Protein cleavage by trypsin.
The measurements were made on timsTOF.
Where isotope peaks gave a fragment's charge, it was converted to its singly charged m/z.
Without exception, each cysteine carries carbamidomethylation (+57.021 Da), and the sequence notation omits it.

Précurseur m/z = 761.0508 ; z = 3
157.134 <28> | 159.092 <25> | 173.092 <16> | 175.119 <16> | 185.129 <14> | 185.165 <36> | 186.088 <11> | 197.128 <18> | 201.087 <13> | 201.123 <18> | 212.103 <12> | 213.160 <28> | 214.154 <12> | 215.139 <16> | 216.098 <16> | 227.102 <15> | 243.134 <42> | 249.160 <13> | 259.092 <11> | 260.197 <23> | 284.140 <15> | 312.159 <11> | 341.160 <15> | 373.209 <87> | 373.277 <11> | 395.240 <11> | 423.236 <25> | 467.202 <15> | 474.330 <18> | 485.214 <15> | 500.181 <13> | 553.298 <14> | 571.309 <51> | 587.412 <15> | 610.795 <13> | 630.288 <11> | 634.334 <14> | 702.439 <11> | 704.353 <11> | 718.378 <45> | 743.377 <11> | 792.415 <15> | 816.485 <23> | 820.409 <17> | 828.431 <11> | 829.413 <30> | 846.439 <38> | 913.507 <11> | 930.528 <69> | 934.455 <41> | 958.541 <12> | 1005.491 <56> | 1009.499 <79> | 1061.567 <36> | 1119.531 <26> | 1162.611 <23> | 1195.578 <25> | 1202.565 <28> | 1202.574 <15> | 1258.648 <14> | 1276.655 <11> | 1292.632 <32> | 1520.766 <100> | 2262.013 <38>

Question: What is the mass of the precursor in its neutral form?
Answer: (m/z − 1.00728) × 3 = 2280.131 Da.

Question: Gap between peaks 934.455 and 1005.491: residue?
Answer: The observed gap, 71.036, agrees with the residue mass of alanine (A), 71.037.

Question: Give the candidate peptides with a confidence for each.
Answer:
#1 AITHPNWNANTMNNDLTLLK (prob. 0.99)

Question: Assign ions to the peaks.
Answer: {"a2": 157.13, "Imm-W": 159.09, "b2": 185.13, "y2": 260.20, "y3": 373.28, "a4": 395.24, "b4": 423.24, "y4": 474.33, "y5": 587.41, "b11²⁺": 610.80, "b6": 634.33, "y6": 702.44, "a7": 792.42, "y7": 816.49, "b7": 820.41, "y8-NH3": 913.51, "y8": 930.53, "b8": 934.46, "b9": 1005.49, "y9": 1061.57, "b10": 1119.53, "y10": 1162.61, "b11-H2O": 1202.57, "y11-H2O": 1258.65, "y11": 1276.66}

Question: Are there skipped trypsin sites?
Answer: Zero missed sites.

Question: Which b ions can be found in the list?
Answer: b2, b4, b6, b7, b8, b9, b10 and b11.

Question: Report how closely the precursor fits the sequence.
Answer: The deviation from the calculated m/z of 761.0513 is -0.7 ppm.